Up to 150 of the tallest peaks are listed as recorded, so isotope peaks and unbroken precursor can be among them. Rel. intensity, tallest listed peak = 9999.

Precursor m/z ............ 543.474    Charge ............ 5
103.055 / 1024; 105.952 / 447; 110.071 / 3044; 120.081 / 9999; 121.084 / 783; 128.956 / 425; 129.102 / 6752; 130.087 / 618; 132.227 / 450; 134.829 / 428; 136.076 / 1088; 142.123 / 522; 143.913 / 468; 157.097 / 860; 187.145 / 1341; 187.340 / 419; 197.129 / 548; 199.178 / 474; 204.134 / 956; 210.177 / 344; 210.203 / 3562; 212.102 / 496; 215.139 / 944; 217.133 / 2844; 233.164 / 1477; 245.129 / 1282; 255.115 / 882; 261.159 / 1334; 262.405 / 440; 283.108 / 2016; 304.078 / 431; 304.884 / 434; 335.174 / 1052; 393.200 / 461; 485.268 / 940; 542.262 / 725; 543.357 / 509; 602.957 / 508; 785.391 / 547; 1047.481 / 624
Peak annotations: y2+ +GK 204.134 | y3+ +M 335.174 | y7+ 785.391 | y7++ 393.200 | y9+ +FD 1047.481 | b2+ +GV 157.097 | b5+ +ITN 485.268 | y1-NH3+ 130.087 | a2+ 129.102 | int. IT-CO 187.145 | int. IT-H2O 197.129 | int. NP 212.102 | int. IT 215.139 | int. PF-CO 217.133 | int. FL-CO 233.164 | int. PF 245.129 | int. FL 261.159 | immonium H 110.071 | immonium F 120.081 | immonium F isotope 121.084
Assignment: GVITNPFFLTPDHQVFDAEHLMGK
Probability correct: 90%
Alternatives: -
Molecular formula: C125H185N31O35S; Calculated monoisotopic mass: 2712.3370 Da; Species: Bacillus subtilis; Neutral mass: 2712.334 Da; Residues the ladder does not order: G1-V2, I3-N5, P6-V15, F16-D17, A18-L21, G23-K24

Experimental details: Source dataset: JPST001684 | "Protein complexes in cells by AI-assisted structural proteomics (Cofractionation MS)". The sample was taken from Bacillus subtilis subsp. subtilis str. 168. Conditions of this sample: strain: 168. The digest was prepared with trypsin. Note that the instrument was Q Exactive.